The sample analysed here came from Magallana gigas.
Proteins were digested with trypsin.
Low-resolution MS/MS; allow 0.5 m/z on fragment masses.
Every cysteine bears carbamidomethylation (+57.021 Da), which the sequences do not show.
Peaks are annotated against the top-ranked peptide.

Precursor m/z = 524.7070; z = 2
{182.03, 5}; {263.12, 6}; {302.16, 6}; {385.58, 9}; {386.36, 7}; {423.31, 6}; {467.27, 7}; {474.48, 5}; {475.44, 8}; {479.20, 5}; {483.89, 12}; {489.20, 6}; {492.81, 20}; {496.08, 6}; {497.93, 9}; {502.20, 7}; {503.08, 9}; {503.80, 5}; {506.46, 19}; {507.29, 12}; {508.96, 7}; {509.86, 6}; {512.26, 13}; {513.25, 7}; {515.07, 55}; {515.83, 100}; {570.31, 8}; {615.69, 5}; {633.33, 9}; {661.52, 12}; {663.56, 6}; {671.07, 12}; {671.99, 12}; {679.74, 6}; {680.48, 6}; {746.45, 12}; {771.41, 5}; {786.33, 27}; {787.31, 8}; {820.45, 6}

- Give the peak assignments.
  423.31 is y3 +TFR, 570.31 is y4 +M[+15.9949], 786.33 is y6 +DT, 467.27 is y7(2+) +M[+15.9949], 263.12 is b2 +DM[+15.9949], 479.20 is b4 +DT, 515.83 is precursor-H2O(2+), 787.31 is y6+i

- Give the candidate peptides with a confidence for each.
  DM[+15.9949]DTM[+15.9949]TFR (99%)

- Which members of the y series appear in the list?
  y3, y4, y6 and y7.